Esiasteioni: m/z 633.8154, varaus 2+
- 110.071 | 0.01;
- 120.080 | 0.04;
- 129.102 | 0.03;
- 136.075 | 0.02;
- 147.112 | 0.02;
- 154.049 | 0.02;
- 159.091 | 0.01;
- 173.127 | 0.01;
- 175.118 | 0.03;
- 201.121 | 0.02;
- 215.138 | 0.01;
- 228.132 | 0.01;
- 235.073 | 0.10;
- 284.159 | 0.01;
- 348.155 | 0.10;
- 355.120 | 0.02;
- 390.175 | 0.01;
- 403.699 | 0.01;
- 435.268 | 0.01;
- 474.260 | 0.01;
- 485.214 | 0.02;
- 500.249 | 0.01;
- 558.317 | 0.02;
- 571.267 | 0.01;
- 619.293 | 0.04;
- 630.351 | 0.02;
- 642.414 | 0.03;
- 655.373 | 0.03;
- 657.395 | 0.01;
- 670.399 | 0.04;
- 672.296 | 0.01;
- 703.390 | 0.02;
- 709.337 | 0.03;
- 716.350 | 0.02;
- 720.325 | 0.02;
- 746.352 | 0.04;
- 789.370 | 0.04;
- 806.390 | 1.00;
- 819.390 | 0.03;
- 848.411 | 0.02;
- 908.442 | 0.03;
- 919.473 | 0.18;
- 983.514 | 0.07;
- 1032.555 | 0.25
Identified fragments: 806.390 [y6], 1032.555 [y8], 919.473 [y7], 235.073 [b2], 348.155 [b3], 789.370 [y6-NH3], 120.080 [Imm-F], 709.337 [y5], 175.118 [y1], 485.214 [internal-LPNC[Carbamidomethyl]], 284.159 [b3-CH4SO], 435.268 [y3], 403.699 [y6^2]
Leading candidate: SM[Oxidation]LLPNC[Carbamidomethyl]LFR
Certainty: 99%
Other possibilities: none
Share of listed intensity explained: 72%
Bonds covered: 6 of 9
Residues the ladder does not order: S1-M2, N6-C7, L8-F9

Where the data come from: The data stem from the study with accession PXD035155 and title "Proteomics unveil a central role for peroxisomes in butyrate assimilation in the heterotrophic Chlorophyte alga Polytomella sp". The sample under study is from Polytomella sp. SAG 198.80. Digestion of the proteins employed trypsin. Which instrument? Q Exactive HF.